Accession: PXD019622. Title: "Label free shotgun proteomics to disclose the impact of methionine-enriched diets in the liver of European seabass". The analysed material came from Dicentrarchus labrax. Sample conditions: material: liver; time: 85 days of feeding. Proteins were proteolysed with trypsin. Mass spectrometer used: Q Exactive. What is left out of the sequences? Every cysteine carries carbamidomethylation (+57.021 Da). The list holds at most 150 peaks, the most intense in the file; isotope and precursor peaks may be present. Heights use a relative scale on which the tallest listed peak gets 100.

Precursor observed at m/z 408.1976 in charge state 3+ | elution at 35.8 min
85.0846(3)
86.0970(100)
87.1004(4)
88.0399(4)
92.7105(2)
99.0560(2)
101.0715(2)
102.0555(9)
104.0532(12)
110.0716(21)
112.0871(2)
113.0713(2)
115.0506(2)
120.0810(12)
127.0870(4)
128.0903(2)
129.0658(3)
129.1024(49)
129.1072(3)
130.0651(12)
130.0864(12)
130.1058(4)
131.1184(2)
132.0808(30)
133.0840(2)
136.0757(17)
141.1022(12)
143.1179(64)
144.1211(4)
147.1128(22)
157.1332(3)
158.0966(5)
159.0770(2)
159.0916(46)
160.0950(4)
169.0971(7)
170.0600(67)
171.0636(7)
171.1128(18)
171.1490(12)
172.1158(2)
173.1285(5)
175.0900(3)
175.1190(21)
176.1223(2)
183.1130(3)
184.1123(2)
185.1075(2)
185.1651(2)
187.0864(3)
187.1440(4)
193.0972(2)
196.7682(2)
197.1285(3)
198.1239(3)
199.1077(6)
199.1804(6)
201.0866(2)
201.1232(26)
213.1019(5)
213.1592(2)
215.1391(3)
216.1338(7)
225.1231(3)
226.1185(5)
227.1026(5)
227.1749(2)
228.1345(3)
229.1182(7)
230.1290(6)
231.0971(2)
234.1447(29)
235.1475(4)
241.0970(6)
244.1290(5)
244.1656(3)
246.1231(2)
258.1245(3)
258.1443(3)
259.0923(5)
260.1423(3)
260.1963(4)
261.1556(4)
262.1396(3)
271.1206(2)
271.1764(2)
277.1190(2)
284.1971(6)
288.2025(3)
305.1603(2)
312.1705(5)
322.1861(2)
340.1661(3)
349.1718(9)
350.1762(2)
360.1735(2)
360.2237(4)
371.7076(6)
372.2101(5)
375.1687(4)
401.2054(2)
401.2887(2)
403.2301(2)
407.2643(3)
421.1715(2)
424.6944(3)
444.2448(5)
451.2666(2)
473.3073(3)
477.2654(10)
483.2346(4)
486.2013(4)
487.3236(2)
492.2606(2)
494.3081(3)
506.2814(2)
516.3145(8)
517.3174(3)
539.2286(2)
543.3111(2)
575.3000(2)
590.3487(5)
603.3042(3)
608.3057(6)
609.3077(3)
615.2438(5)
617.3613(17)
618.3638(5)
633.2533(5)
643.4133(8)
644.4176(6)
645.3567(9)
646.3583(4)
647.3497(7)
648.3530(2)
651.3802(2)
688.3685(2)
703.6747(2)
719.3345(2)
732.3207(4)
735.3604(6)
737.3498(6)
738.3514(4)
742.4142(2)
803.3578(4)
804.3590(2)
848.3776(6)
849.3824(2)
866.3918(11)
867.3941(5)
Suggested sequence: WAVEEMKDSK
Estimated confidence: 0.99
Modified residues: none
Elemental formula: C53H83N13O18S
Precursor mass error: +0.8 ppm
Cleavages seen: 8 of 9
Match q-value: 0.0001
Protein: Calnexin (canx, A0A8C4NQV1)
Location: 125-134
Protein's organism: Dicentrarchus labrax
Order not shown by the fragments: W1-A2
Labelled peaks:
147.1128 y1+
234.1447 y2+
349.1718 y3+
175.0900 y3++
477.2654 y4+
608.3057 y5+
737.3498 y6+
866.3918 y7+
483.2346 y8++
258.1245 b2+
129.1024 y1-H2O+
130.0864 y1-NH3+
216.1338 y2-H2O+
719.3345 y6-H2O+
360.1735 y6-H2O++
848.3776 y7-H2O+
424.6944 y7-H2O++
230.1290 a2+
375.1687 internal-MKD
88.0399 imm. D
102.0555 imm. E
104.0532 imm. M
159.0916 imm. W
160.0950 imm. W iso1
235.1475 y2+ iso1
350.1762 y3+ iso1
609.3077 y5+ iso1
738.3514 y6+ iso1
849.3824 y7-H2O+ iso1
867.3941 y7+ iso1